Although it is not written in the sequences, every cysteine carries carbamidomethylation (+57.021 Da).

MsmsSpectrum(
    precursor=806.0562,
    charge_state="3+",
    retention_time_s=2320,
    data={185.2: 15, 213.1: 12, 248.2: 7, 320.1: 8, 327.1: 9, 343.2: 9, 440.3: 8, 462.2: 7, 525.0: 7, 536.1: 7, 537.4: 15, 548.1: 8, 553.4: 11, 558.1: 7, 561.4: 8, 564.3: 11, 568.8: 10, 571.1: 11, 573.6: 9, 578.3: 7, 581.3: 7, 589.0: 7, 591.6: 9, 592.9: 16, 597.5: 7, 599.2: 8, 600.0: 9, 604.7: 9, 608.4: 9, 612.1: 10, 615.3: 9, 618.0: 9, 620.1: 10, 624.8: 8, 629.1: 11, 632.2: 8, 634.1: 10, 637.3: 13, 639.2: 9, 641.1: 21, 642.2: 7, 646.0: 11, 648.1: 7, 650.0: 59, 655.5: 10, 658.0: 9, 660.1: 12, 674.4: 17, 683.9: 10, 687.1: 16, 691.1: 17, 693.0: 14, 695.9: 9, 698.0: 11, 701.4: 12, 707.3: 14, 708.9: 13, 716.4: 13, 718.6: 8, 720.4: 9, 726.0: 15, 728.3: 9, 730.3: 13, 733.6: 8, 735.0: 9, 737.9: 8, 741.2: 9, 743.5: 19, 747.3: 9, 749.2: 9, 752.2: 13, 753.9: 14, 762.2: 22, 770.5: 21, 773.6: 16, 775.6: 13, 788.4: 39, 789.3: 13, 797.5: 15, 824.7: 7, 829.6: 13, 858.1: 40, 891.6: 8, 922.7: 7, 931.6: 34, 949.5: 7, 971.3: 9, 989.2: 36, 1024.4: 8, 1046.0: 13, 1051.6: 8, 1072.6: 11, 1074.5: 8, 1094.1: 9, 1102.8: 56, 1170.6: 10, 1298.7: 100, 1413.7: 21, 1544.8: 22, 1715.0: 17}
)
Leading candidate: VLGGIDFGLMDPETYRDMSATK (99%)
Mass error: +0.7 ppm
Share of listed intensity explained: 37%
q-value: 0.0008
Observed mass: 2415.147 Da
Order taken from the database: V1-L2, G3-I5, T14-A20, T21-K22
Marked peaks:
y2 248.2
y9 1072.6
y11 1298.7
y11(2+) 650.0
y12 1413.7
y12(2+) 707.3
y13 1544.8
y14(2+) 829.6
y15 1715.0
y15(2+) 858.1
y16(2+) 931.6
y17(2+) 989.2
y20(2+) 1102.8
b2 213.1
b5 440.3
b12(2+) 608.4
y11-H2O(2+) 641.1
y16-H2O(2+) 922.7
a2 185.2
y5 or b6-H2O 537.4

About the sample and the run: Recorded for this sample: run type: fraction series; organism: Candidatus Nanohaloarchaeum antarcticus with Halorubrum lacusprofundi (enrichment co-culture); material: cells (whole cell protein extract); extract: SDS-PAGE gel slice, in-gel trypsin digest; fraction: gel slice 175-315 kDa. The sample was digested using trypsin. Instrument for these spectra: Orbitrap Fusion Lumos. Low-resolution MS/MS; allow 0.5 m/z on fragment masses.